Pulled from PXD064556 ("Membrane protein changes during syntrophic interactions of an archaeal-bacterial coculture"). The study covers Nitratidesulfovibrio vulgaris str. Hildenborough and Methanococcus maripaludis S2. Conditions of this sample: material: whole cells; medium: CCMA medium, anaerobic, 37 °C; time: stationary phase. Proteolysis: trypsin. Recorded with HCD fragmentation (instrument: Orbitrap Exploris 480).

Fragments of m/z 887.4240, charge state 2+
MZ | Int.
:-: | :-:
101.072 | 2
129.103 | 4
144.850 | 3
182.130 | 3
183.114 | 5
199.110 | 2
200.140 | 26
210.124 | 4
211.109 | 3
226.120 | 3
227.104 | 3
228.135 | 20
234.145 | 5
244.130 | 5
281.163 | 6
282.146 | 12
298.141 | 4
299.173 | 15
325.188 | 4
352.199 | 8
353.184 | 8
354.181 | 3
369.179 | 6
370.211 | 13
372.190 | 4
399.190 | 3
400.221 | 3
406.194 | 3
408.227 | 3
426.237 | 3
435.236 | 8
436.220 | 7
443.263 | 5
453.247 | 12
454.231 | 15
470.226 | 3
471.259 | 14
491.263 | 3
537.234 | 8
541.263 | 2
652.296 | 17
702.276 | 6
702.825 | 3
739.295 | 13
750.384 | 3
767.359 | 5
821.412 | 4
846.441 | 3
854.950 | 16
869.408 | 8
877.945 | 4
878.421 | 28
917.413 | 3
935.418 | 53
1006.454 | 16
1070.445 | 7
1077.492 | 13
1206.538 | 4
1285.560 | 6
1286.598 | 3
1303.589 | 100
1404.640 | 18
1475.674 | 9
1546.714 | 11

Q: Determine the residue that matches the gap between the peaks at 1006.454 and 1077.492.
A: The separation is 71.038, consistent with alanine (A) at residue mass 71.037.

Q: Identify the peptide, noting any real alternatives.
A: QVAATPEAAPVSDMGDSK (confidence 99%)

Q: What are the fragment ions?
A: y2 at 234.145; y4 at 406.194; y5 at 537.234; y7 at 739.295; y9 at 935.418; y10 at 1006.454; y11 at 1077.492; y12 at 1206.538; y13 at 1303.589; y13^2 at 652.296; y14 at 1404.640; y14^2 at 702.825; y15 at 1475.674; y16 at 1546.714; b2 at 228.135; b3 at 299.173; b4 at 370.211; b5 at 471.259; y1-H2O at 129.103; y9-H2O at 917.413; b2-H2O at 210.124; b2-NH3 at 211.109; b3-H2O at 281.163; b3-NH3 at 282.146; b4-H2O at 352.199; b4-NH3 at 353.184; b5-H2O at 453.247; b5-NH3 at 454.231; b8-H2O at 750.384; b9-H2O at 821.412; a1 at 101.072; a2 at 200.140; a5 at 443.263; p-H2O^2 at 878.421; internal TP at 199.110; internal AAT-H2O at 226.120; internal PE at 227.104; internal AAT at 244.130; internal PEA at 298.141; internal PEAA at 369.179; internal ATPE at 399.190

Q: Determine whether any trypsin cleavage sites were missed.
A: Zero.

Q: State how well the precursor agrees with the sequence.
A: Since the calculated m/z is 887.4198, the error works out to +4.7 ppm.

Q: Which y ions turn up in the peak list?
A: y2, y4, y5, y7, y9, y10, y11, y12, y13, y14, y15 and y16.